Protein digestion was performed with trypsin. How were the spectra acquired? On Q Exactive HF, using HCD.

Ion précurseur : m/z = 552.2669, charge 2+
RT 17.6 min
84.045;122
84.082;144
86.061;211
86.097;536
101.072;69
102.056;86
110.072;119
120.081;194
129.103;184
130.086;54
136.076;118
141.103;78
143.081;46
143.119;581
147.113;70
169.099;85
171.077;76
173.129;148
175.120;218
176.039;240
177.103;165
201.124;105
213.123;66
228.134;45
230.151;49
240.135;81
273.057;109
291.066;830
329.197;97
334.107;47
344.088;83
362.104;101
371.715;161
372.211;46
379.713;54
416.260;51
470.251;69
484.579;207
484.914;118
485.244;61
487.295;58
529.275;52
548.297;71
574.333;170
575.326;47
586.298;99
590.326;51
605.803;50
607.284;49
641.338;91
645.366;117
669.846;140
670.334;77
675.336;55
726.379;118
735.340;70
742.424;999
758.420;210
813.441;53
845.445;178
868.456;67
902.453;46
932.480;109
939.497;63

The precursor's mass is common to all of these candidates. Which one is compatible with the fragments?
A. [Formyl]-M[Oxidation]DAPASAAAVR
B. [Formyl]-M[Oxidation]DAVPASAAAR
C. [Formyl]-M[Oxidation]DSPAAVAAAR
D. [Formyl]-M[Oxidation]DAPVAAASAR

The answer is A. Totals of matched b and y ions: 10 for A, 6 for B, 4 for C and 7 for D.

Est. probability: 0.85
What each peak is: y(8) (742.424) | b(2) (291.066) | b(1) (176.039) | y(1) (175.120) | y(6) (574.333) | y(8)++ (371.715) | y(7) (645.366) | b(2)-H2O (273.057) | b(3) (362.104) | b(3)-H2O (344.088) | internal APA (240.135) | y(5) (487.295) | y(4) (416.260) | a(3) (334.107)